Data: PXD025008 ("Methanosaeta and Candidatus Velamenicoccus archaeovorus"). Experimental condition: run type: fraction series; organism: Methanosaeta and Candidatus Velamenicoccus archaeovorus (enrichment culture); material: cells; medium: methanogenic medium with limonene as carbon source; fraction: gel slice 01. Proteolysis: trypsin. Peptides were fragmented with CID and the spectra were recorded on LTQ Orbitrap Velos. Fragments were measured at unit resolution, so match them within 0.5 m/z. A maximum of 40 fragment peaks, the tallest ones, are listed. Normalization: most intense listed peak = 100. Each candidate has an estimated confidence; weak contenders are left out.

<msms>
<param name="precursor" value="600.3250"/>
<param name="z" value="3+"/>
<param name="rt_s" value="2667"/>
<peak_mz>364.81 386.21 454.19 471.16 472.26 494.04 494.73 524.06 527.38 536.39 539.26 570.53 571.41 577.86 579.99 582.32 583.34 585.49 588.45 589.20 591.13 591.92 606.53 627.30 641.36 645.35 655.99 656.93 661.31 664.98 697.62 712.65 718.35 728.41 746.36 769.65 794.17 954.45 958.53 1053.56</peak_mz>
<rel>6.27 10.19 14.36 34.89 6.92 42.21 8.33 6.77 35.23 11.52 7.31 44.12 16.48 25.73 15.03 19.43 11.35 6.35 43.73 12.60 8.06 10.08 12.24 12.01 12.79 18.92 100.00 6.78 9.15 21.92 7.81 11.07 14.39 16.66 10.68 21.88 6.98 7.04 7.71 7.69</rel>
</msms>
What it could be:
#1 SGVNIVASPEVTGTVNVR (prob. 90%)
Modifications: none | Chemical formula: C76H131N23O27 | Monoisotopic mass: 1797.9585 Da | Matched intensity: 71% | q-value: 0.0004 | Observed mass: 1797.953 Da | Order not shown by the fragments: S1-I5, P9-E10, T14-R18
Interpreted peaks: 588.45 is y5, 645.35 is y6, 746.36 is y7, 536.39 is y10^2+, 579.99 is y11^2+, 664.98 is y13^2+, 471.16 is b5, 570.53 is b6, 641.36 is b7, 728.41 is b8, 954.45 is b10, 1053.56 is b11, 527.38 is b11^2+, 577.86 is b12^2+, 627.30 is y6-H2O, 655.99 is y13-H2O^2+, 769.65 is y15-H2O^2+, 454.19 is b5-NH3, 697.62 is b15-H2O^2+, 606.53 is b13^2+ or y12-H2O^2+, 472.26 is b5 iso1, 571.41 is b6 iso1